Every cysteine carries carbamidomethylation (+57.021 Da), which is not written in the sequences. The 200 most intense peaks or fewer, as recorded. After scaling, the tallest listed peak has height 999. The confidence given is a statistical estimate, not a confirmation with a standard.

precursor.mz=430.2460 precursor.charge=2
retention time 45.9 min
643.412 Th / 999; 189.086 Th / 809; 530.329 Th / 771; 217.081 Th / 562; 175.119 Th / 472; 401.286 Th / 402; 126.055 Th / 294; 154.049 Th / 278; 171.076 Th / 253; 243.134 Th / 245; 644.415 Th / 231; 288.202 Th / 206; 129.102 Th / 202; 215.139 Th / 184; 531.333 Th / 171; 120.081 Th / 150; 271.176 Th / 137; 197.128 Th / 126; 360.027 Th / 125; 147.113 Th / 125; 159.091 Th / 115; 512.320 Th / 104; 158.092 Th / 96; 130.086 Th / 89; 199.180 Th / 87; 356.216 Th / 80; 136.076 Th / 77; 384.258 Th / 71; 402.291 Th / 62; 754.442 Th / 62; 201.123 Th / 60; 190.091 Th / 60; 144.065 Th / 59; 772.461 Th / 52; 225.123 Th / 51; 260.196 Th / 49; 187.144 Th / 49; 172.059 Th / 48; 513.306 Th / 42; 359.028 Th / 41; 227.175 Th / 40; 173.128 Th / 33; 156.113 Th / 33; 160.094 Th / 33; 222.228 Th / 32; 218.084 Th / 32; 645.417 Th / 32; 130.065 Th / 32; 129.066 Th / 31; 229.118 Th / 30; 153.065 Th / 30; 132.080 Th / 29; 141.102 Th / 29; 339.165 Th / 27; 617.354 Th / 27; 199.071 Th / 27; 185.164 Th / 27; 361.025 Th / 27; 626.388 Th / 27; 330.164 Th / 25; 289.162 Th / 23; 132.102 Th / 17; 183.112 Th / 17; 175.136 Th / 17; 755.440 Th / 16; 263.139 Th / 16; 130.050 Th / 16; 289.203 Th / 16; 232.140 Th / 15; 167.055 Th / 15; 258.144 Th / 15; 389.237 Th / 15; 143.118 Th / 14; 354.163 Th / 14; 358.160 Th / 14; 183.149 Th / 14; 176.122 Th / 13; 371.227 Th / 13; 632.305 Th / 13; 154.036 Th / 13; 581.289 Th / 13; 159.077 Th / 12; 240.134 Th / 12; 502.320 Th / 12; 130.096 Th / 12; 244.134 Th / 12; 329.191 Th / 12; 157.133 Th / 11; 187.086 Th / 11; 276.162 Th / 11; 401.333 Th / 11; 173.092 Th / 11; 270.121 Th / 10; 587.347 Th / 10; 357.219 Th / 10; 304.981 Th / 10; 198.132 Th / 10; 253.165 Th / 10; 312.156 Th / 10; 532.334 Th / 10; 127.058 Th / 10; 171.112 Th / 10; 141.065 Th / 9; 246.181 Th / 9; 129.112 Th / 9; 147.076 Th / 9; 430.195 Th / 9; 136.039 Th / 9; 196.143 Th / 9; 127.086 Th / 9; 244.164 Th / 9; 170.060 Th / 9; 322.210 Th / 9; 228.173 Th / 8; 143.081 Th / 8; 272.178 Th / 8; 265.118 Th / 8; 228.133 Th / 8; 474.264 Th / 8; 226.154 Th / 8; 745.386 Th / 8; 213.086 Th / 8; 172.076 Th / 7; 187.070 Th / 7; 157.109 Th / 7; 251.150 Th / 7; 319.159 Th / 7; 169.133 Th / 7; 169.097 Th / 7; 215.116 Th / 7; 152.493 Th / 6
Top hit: SEIELLR
Certainty: very high, 99%
Theoretical neutral mass: 858.4811 Da | Backbone bonds with an ion: 6 of 6 | Protein: Testis-specific gene 10 protein (Tsga10, Q6NY15) | Neutral mass: 858.477 Da | Stretches of unproven order: none
What each peak is:
- 129.112: imm. R
- 157.109: y1-18
- 158.092: y1-17
- 175.119: y1
- 176.122: y1 isotope
- 189.086: a2
- 190.091: a2 isotope
- 199.071: b2-18
- 199.180: int LL-28
- 215.139: int EI-28
- 217.081: b2
- 218.084: b2 isotope
- 225.123: int EI-18
- 227.175: int LL
- 243.134: int EI
- 244.134: int EI isotope
- 271.176: y2-17
- 272.178: y2-17 isotope
- 288.202: y2
- 289.203: y2 isotope
- 312.156: b3-18
- 322.210: y5(2+)
- 330.164: b3
- 356.216: int IEL
- 357.219: int IEL isotope
- 384.258: y3-17
- 401.286: y3
- 402.291: y3 isotope
- 512.320: y4-18
- 513.306: y4-17
- 530.329: y4
- 531.333: y4 isotope
- 532.334: y4 2nd isotope
- 626.388: y5-17
- 643.412: y5
- 644.415: y5 isotope
- 645.417: y5 2nd isotope
- 754.442: y6-18
- 755.440: y6-18 isotope
- 772.461: y6

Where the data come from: In terms of species, the sample is from Mus musculus. Proteomic profiling of mouse male germ cells isolated at nine sub-stages of spermatogenesis, from spermatogonia through meiosis to round spermatids. Each sample's peptides were split into five high-pH fractions and each fraction was analysed three times. Sample details: material: male germ cells; time: round spermatids; fraction: fraction 1. Proteins were digested with trypsin. Precursors were fragmented using HCD; instrument: Q Exactive HF.